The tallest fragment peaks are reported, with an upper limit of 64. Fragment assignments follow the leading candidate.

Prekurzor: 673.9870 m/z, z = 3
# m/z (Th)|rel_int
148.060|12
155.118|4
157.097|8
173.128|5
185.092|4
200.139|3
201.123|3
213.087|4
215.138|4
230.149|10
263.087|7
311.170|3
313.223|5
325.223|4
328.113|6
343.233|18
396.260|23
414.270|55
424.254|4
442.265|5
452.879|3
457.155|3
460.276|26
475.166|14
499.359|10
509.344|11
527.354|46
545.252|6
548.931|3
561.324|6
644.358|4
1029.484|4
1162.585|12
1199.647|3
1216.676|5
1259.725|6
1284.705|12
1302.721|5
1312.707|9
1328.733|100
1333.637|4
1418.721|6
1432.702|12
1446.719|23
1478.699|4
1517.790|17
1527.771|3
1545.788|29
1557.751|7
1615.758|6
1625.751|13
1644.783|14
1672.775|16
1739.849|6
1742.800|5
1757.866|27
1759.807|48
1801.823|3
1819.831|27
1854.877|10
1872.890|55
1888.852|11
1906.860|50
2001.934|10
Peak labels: 148.060 y1, 263.087 y2, 475.166 y4, 1029.484 y9, 1625.751 y14, 1819.831 y16, 1906.860 y17, 201.123 b2, 1446.719 b13, 1545.788 b14, 1757.866 b16, 1872.890 b17, 457.155 y4-H2O, 1801.823 y16-H2O, 1888.852 y17-H2O, 1527.771 b14-H2O, 1739.849 b16-H2O, 1854.877 b17-H2O, 173.128 a2, 230.149 a3, 1418.721 a13, 1517.790 a14, 328.113 int. PDD
Putative IDs: {"ISGHSRHSEGLREVPDDE": "probable"}
PTMs: none; Theoretical neutral mass: 2018.9406 Da; Mass error: -0.7 ppm; Explained intensity: 39%; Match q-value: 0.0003; Precursor neutral mass: 2018.939 Da; Residues the ladder does not order: G3-H4, S5-E9, G10-E13, P15-D16

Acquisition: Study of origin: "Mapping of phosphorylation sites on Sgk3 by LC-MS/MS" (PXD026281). Species: Homo sapiens. The sample: strain: HEK 293T cells (expression host); material: purified recombinant Sgk3 protein; extract: GluC digest. Enzymatic digestion was performed using Glu-C. Run on Q Exactive. Processing: isotope clusters collapsed and converted to charge 1; other peaks left as measured.